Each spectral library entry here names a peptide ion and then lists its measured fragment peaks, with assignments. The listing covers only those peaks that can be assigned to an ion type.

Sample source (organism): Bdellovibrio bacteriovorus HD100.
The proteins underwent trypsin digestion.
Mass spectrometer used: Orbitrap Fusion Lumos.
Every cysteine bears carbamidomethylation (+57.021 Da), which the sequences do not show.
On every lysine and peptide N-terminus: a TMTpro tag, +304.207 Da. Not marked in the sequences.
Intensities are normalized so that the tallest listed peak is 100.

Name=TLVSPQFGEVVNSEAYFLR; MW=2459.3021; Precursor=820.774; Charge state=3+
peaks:
(120.0805,17.5) <Imm-F>; (175.1182,15.5) <y1>; (226.1180,34.6) <internal-PQ>; (313.1497,7.8) <internal-SPQ>; (334.1389,15.0) <internal-FGE>; (373.1841,6.2) <internal-PQF>; (406.2608,20.8) <b1>; (435.2699,11.2) <y3>; (519.3444,31.6) <b2>; (559.2486,10.7) <internal-PQFGE>;
(590.4183,7.0) <a3>; (598.3324,7.5) <y4>; (618.4125,77.7) <b3>; (669.3694,15.3) <y5>; (687.4341,31.7) <b4-H2O>; (705.4445,100.0) <b4>; (798.4103,7.9) <y6>; (885.4413,15.8) <y7>; (930.5536,30.8) <b6>; (982.4648,7.8) <y8-NH3>;
(999.4848,35.3) <y8>; (1081.5270,8.4) <y9-NH3>; (1098.5515,30.1) <y9>; (1099.5557,37.7) <y9 isotope>; (1197.6105,11.5) <y10>; (1263.6807,6.3) <b9>; (1383.6869,10.3) <y12>; (1530.7574,6.7) <y13>; (1531.7579,10.1) <y13 isotope>
Est. probability: 99%

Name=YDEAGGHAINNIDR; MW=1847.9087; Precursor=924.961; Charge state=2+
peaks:
(175.1188,100.0) <y1>; (305.2141,21.0) <whole tag>; (440.2842,29.5) <a1>; (468.2789,50.0) <b1>; (517.7471,35.0) <b7^2+>; (553.2648,31.4) <b8^2+>; (553.7673,32.5) <b8^2+ isotope>; (583.3054,81.8) <b2>; (614.2874,19.4) <y5-NH3>; (631.3153,33.0) <y5>;
(712.3495,47.7) <b3>; (783.3839,24.3) <b4>; (815.4393,35.3) <y7>; (897.4330,30.7) <b6>; (952.5031,23.2) <y8>; (1034.4865,27.8) <b7>; (1035.4902,31.1) <b7 isotope>; (1066.5386,25.3) <y10>; (1067.5408,33.8) <y10 isotope>; (1137.5742,44.2) <y11>;
(1266.6166,75.0) <y12>; (1381.6461,27.6) <y13>
Est. probability: 99%

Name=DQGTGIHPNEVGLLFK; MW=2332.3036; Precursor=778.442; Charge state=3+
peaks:
(110.0709,65.8) <Imm-H>; (212.1024,17.6) <internal-PN>; (305.2149,18.4) <whole tag>; (341.1441,47.0) <internal-PNE>; (420.2401,23.9) <b1>; (451.3194,64.7) <y1>; (507.2684,35.4) <b7^2+>; (598.3873,79.2) <y2>; (612.8181,20.8) <b9^2+>; (677.3386,50.1) <b10^2+>;
(711.4714,51.3) <y3>; (745.3721,30.7) <b5-H2O>; (755.3815,29.9) <b12^2+>; (763.3892,81.0) <b5>; (811.9196,22.9) <b13^2+>; (824.5547,18.9) <y4>; (848.4792,31.7) <a6>; (876.4720,100.0) <b6>; (881.5756,63.5) <y5>; (985.5384,18.2) <a7>;
(1013.5350,53.3) <b7>; (1320.7798,25.5) <y9>
Est. probability: 99%

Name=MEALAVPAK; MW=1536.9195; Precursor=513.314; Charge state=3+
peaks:
(305.2139,6.2) <whole tag>; (310.2086,16.9) <y3^2+>; (436.2560,3.7) <b1>; (451.3195,100.0) <y1>; (522.3576,19.4) <y2>; (565.2979,8.9) <b2>; (619.4113,35.2) <y3>; (636.3349,37.6) <b3>; (749.4195,28.5) <b4>; (820.4556,30.3) <b5>
Est. probability: 99%

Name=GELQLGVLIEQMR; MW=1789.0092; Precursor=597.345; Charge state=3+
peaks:
(175.1183,9.8) <y1>; (199.1803,6.7) <internal-LI-CO>; (227.1755,4.7) <internal-LI>; (242.1499,5.1) <internal-LQ>; (270.1808,6.9) <internal-LGV>; (305.2137,12.5) <whole tag>; (306.1589,4.8) <y2>; (362.2362,5.3) <b1>; (434.2181,15.2) <y3>; (463.2835,7.7) <a2>;
(491.2785,100.0) <b2>; (563.2595,37.8) <y4>; (576.3677,7.9) <a3>; (586.3515,4.9) <b3-H2O>; (604.3625,58.1) <b3>; (676.3434,58.4) <y5>; (704.4263,6.4) <a4>; (732.4204,96.0) <b4>; (789.4271,57.8) <y6>; (845.5056,6.9) <b5>;
(885.4979,5.0) <b6-NH3>; (888.4963,16.1) <y7>; (902.5258,32.8) <b6>; (945.5157,47.3) <y8>; (1001.5958,6.9) <b7>; (1058.6002,16.4) <y9>
Est. probability: 99%

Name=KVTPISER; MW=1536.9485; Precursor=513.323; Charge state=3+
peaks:
(175.1188,87.2) <y1>; (305.2145,12.0) <whole tag>; (369.2637,27.2) <b1^2+>; (374.1651,15.9) <y3-NH3>; (391.1935,16.3) <y3>; (418.7974,22.4) <b2^2+>; (460.3150,10.9) <b3-H2O^2+>; (469.3207,100.0) <b3^2+>; (507.3226,11.2) <p-H2O^3+>; (574.3890,38.6) <b5^2+>;
(584.3021,17.8) <y5-NH3>; (601.3290,59.9) <y5>; (702.3756,27.7) <y6>; (801.4456,44.2) <y7>
Est. probability: 99%